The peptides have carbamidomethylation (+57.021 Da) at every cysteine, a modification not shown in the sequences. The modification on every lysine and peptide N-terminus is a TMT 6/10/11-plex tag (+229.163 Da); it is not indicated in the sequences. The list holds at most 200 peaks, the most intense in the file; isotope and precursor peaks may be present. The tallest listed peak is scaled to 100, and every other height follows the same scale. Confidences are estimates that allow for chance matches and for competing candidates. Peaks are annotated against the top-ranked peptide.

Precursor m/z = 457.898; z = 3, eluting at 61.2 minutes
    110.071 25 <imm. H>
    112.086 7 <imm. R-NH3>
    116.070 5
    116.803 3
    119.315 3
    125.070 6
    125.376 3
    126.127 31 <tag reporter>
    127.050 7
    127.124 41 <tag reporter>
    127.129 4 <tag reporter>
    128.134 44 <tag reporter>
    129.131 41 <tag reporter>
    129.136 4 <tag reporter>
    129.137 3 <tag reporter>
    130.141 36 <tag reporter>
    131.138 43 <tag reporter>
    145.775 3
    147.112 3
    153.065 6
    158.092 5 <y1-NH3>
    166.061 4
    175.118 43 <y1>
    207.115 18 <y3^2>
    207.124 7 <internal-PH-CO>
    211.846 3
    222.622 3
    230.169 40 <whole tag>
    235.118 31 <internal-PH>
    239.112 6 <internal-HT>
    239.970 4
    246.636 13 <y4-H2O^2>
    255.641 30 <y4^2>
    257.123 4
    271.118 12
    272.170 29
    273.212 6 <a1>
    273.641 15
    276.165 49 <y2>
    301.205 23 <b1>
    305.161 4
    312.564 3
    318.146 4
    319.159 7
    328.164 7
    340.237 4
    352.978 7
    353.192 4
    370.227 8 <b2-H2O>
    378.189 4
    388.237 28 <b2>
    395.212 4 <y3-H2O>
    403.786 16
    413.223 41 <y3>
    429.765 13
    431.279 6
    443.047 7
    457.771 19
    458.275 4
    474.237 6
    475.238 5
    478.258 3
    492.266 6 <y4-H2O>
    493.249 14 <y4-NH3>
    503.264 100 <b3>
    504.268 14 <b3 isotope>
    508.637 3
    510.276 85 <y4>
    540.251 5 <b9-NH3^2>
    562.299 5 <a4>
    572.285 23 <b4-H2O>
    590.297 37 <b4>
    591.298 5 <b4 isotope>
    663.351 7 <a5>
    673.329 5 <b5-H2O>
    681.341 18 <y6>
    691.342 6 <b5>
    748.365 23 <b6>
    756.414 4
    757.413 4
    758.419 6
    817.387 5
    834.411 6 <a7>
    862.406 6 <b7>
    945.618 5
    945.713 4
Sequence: ASDSTGNPHTR (0.99)
Calculated mass: 1370.6741 Da
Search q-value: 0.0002
Protein's organism: Chlamydomonas reinhardtii
Neutral mass: 1370.672 Da

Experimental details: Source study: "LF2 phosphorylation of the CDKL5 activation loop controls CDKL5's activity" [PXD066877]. The biological source of the sample is Chlamydomonas reinhardtii. The study asks how the kinase CDKL5 (LF5) is activated by LF2 and how its loss changes cilia in Chlamydomonas. Purified flagella from wild type and lf5 mutant cells, along with CDKL5 mutant and rescued strains, were compared by TMT-labelled proteomics and phosphoproteomics. Each run holds a TMT mix of several strains. The sample: method: TMT 6-plex, Q Exactive Plus. Digestion protease: trypsin. Tandem mass spectra were obtained by HCD.